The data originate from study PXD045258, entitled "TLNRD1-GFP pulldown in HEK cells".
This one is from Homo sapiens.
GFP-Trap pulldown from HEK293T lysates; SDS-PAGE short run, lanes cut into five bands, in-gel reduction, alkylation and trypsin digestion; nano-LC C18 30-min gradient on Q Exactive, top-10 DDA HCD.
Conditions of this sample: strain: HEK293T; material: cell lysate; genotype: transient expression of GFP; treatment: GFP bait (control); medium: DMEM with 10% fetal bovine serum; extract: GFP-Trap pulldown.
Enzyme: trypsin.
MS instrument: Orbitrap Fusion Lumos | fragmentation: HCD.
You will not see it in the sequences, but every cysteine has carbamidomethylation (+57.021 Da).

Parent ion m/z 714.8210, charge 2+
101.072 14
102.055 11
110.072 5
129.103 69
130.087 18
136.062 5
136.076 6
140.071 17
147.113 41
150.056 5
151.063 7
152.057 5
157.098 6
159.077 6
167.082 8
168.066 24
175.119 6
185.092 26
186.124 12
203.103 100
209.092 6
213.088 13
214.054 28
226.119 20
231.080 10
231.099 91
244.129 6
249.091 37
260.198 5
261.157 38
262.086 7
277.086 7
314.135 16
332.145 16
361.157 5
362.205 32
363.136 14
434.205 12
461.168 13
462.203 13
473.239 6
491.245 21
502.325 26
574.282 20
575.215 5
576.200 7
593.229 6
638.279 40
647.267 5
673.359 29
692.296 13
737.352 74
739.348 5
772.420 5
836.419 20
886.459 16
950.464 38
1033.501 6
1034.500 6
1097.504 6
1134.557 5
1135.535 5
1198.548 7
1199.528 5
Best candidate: TETM(+15.99)NVVM(+15.99)ETNK, 0.99
Modifications: oxidation on M4 and oxidation on M8 | Formula: C56H97N15O24S2 | Monoisotopic mass: 1427.6272 Da | Precursor error: +0.2 ppm | Explained intensity: 76% | From protein: Nucleoprotein TPR (TPR, P12270) | Location: 1266-1277 | Species: Homo sapiens | Order taken from the database: T1-E2
Assigned peaks:
- 147.113: y1
- 261.157: y2
- 362.205: y3
- 491.245: y4
- 638.279: y5
- 737.352: y6
- 836.419: y7
- 950.464: y8
- 1097.504: y9
- 1198.548: y10
- 231.099: b2
- 332.145: b3
- 593.229: b5
- 692.296: b6
- 129.103: y1-H2O
- 130.087: y1-NH3
- 244.129: y2-NH3
- 473.239: y4-H2O
- 574.282: y5-CH4SO
- 673.359: y6-CH4SO
- 772.420: y7-CH4SO
- 1033.501: y9-CH4SO
- 1134.557: y10-CH4SO
- 213.088: b2-H2O
- 314.135: b3-H2O
- 461.168: b4-H2O
- 575.215: b5-H2O
- 576.200: b5-NH3
- 203.103: a2
- 231.080: internal-TM(+15.99)-H2O
- 249.091: internal-TM(+15.99)
- 262.086: internal-M(+15.99)N
- 277.086: internal-M(+15.99)E
- 361.157: internal-M(+15.99)NV
- 363.136: internal-TM(+15.99)N
- 462.203: internal-TM(+15.99)NV
- 102.055: immonium E
- 1034.500: y9-CH4SO 13C